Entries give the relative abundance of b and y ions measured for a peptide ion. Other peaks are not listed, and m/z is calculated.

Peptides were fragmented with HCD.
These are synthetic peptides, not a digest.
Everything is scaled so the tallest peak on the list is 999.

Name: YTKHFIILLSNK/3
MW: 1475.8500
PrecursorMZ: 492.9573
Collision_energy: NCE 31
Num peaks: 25
147.113 240 y1
261.156 320 y2
265.118 70 b2
265.640 30 b4(2+)
287.682 40 y5(2+)
339.174 170 b5(2+)
348.188 699 y3
395.716 370 b6(2+)
452.258 250 b7(2+)
461.272 869 y4
508.800 140 b8(2+)
530.272 150 b4
542.829 210 y9(2+)
565.342 60 b9(2+)
574.356 999 y5
606.877 80 y10(2+)
657.401 130 y11(2+)
677.341 519 b5
687.440 759 y6
790.425 430 b6
800.524 120 y7
903.509 180 b7
947.592 100 y8
1016.593 40 b8
1084.651 30 y9

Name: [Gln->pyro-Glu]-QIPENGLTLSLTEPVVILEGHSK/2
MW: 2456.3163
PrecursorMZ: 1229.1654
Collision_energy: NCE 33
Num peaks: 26
147.113 20 y1
234.145 110 y2
322.176 60 b3
371.204 140 y3
428.225 430 y4
451.219 30 b4
557.268 360 y5
565.262 90 b5
622.283 999 b6
670.352 559 y6
735.367 140 b7
783.436 400 y7
836.415 140 b8
882.504 210 y8
981.573 20 y9
1036.531 20 b10
1078.625 829 y10
1117.107 110 y21(2+)
1207.668 290 y11
1308.716 549 y12
1421.800 330 y13
1508.832 679 y14
1621.916 220 y15
1722.964 270 y16
1836.048 30 y17
1893.069 30 y18

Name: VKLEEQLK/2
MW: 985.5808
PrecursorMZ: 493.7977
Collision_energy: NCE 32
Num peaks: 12
147.113 160 y1
228.171 170 b2
260.197 60 y2
341.255 50 b3
388.255 40 y3
444.263 539 y7(2+)
517.298 130 y4
646.341 250 y5
727.398 20 b6
759.425 999 y6
840.483 20 b7
887.520 80 y7

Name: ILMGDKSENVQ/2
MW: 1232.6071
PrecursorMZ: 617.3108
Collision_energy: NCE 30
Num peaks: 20
147.076 999 y1
227.175 879 b2
246.145 190 y2
358.216 30 b3
360.188 10 y3
494.742 30 b9(2+)
504.227 30 y9(2+)
530.264 50 b5
544.276 20 b10(2+)
560.769 20 y10(2+)
576.262 20 y5
658.359 30 b6
704.357 40 y6
819.384 40 y7
874.434 50 b8
876.406 350 y8
988.477 260 b9
1007.446 709 y9
1087.545 180 b10
1120.530 100 y10

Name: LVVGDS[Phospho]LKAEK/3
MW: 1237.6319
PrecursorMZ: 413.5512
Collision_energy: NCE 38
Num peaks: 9
147.113 889 y1
213.160 999 b2
276.155 310 y2
347.193 869 y3
464.213 90 y8(2+)
475.287 609 y4
484.277 40 b5
588.372 410 y5
927.418 100 y8

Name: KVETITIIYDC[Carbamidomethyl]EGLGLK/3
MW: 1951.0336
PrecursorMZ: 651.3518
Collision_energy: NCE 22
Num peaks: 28
147.113 145 y1
260.197 32 y2
317.218 129 y3
336.700 32 b6(2+)
388.702 64 y7(2+)
393.242 97 b7(2+)
430.302 32 y4
446.216 81 y8(2+)
449.784 226 b8(2+)
458.261 16 b4
487.324 129 y5
527.747 532 y9(2+)
531.316 48 b9(2+)
571.345 97 b5
584.289 226 y10(2+)
616.366 113 y6
640.831 32 y11(2+)
672.393 274 b6
761.877 16 b13(2+)
776.397 242 y7
785.477 999 b7
846.929 32 b15(2+)
891.424 532 y8
898.561 467 b8
1054.487 709 y9
1061.624 32 b9
1167.571 113 y10
1176.651 16 b10

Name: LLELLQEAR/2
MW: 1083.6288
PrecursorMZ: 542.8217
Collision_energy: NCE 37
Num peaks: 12
175.119 220 y1
227.175 539 b2
246.156 170 y2
308.674 10 y5(2+)
356.218 280 b3
375.199 150 y3
469.302 30 b4
503.257 380 y4
616.341 559 y5
729.425 569 y6
858.468 999 y7
971.552 150 y8

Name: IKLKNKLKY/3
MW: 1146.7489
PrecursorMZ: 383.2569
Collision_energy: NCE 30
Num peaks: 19
182.081 290 y1
242.186 400 b2
276.181 20 y4(2+)
310.176 350 y2
333.203 10 y5(2+)
355.270 40 b3
363.255 200 b6(2+)
397.250 230 y6(2+)
423.260 160 y3
453.792 679 y7(2+)
483.365 20 b4
483.845 30 b8(2+)
517.840 999 y8(2+)
551.355 90 y4
597.408 170 b5
665.398 290 y5
725.503 230 b6
793.493 230 y6
906.577 110 y7

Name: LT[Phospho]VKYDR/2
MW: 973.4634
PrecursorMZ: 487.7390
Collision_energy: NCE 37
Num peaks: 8
175.119 450 y1
290.146 110 y2
291.156 230 y4(2+)
295.105 10 b2
340.690 40 y5(2+)
453.209 999 y3
581.304 919 y4
680.373 240 y5

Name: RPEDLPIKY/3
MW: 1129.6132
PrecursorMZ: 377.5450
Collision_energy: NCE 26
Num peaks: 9
249.619 30 b4(2+)
254.161 50 b2
260.660 310 y4(2+)
310.176 200 y2
383.204 40 b3
423.260 60 y3
498.231 999 b4
520.313 340 y4
611.315 140 b5

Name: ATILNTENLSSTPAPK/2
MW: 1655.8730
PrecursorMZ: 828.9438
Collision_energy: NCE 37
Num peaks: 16
147.113 76 y1
173.092 195 b2
244.166 999 y2
286.176 130 b3
315.203 98 y3
399.260 43 b4
412.255 858 y4
513.303 185 y5
600.335 152 y6
687.367 369 y7
800.451 130 y8
914.494 217 y9
1043.537 185 y10
1144.584 185 y11
1258.627 228 y12
1371.711 130 y13

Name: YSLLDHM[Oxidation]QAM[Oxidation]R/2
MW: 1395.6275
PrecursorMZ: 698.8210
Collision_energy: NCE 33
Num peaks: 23
175.119 446 y1
251.103 999 b2
322.154 125 y2
364.187 375 b3
393.191 196 y3
403.176 303 y6(2+)
460.689 143 y7(2+)
477.271 71 b4
517.231 196 y8(2+)
521.250 321 y4
573.773 196 y9(2+)
592.298 196 b5
617.289 321 y10(2+)
668.285 303 y5
729.357 268 b6
805.344 410 y6
876.392 71 b7
920.371 410 y7
1004.451 36 b8
1033.455 178 y8
1075.488 36 b9
1146.539 36 y9
1233.571 36 y10

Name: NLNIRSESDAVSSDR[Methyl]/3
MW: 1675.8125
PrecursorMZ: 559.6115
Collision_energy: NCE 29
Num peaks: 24
189.135 70 y1
228.134 140 b2
239.616 10 y4(2+)
289.151 20 y5(2+)
304.162 10 y2
342.177 20 b3
391.194 100 y3
478.226 609 y4
515.252 60 b9(2+)
550.770 40 b10(2+)
577.294 230 y5
600.304 20 b11(2+)
611.787 100 y11(2+)
648.331 100 y6
668.329 170 y12(2+)
725.350 999 y13(2+)
763.358 40 y7
781.892 70 y14(2+)
827.437 20 b7
850.390 40 y8
914.469 20 b8
1029.496 100 b9
1066.465 30 y10
1100.533 190 b10

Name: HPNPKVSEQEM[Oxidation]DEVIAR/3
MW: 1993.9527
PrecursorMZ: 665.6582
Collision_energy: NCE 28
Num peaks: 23
175.119 143 y1
235.119 642 b2
246.156 285 y2
349.162 143 b3
359.240 357 y3
425.210 71 y7(2+)
458.309 285 y4
509.259 143 b9(2+)
553.761 143 y9(2+)
573.781 214 b10(2+)
587.351 285 y5
647.298 71 b11(2+)
702.378 500 y6
704.812 143 b12(2+)
769.333 71 b13(2+)
823.906 571 y14(2+)
849.413 428 y7
880.928 357 y15(2+)
889.453 71 b8
929.454 999 y16(2+)
978.456 357 y8
1106.515 143 y9
1322.589 143 y11